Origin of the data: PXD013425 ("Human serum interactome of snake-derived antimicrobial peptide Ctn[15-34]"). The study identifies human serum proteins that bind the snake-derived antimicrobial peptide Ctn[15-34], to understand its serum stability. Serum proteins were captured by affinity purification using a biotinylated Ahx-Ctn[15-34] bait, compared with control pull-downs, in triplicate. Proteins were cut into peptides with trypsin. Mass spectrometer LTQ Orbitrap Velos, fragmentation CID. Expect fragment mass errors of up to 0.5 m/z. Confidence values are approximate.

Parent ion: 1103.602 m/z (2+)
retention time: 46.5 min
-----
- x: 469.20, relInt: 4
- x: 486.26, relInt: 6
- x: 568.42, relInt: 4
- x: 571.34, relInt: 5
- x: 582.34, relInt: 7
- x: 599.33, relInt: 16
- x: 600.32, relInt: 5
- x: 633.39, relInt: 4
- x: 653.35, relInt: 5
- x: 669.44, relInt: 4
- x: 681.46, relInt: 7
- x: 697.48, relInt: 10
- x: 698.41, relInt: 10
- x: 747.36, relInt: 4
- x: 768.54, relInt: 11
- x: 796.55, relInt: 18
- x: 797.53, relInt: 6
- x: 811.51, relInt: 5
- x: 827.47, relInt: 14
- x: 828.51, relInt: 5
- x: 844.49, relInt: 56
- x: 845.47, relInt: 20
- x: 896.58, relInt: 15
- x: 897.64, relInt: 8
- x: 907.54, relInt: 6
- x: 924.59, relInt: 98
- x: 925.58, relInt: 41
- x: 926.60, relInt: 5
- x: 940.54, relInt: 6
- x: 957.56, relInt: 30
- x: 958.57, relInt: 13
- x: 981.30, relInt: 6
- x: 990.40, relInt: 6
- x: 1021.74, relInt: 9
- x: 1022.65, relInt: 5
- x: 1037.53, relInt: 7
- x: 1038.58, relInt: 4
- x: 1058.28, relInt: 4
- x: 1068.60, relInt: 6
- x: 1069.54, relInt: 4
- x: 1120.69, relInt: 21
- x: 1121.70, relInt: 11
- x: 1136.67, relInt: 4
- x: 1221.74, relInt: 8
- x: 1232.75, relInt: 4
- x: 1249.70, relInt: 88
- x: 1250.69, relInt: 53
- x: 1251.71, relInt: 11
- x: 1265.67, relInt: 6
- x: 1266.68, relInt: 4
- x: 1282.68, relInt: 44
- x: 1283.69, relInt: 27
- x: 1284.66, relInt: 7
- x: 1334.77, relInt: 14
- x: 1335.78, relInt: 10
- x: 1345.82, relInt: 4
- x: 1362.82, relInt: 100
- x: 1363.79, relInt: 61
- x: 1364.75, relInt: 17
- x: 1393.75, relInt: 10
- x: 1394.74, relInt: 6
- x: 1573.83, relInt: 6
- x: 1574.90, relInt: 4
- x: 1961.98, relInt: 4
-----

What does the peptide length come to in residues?
A total of 19 residues.

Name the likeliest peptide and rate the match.
LNALREVQPVELPNC[Carbamidomethyl]NLVK (confidence 99%)

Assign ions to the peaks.
568.42	b5
633.39	y5
669.44	a6
697.48	b6
747.36	y6
768.54	a7
796.55	b7
797.53	b7 isotope
827.47	y7-NH3
828.51	y7-NH3 isotope
844.49	y7
845.47	y7 isotope
896.58	a8
907.54	b8-NH3
924.59	b8
925.58	b8 isotope
940.54	y8-NH3
957.56	y8
958.57	y8 isotope
1021.74	b9 or b18-H2O^2
1068.60	y9-H2O
1120.69	b10
1121.70	b10 isotope
1221.74	a11
1232.75	b11-NH3
1249.70	b11
1250.69	b11 isotope
1265.67	y11-NH3
1266.68	y11-NH3 isotope
1282.68	y11
1283.69	y11 isotope
1334.77	a12
1345.82	b12-NH3
1362.82	b12
1363.79	b12 isotope
1393.75	y12-NH3
1394.74	y12-NH3 isotope
1573.83	b14
1574.90	b14 isotope

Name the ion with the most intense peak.
m/z 1362.82 is identified as b12, representing the first 12 residues (LNALREVQPVEL), charge 1+.

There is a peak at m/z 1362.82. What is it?
You are looking at b12 at m/z 1362.82, which corresponds to the first 12 residues (LNALREVQPVEL), charge 1+.

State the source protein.
Serum paraoxonase/arylesterase 1 (PON1, P27169), residues 28 to 46.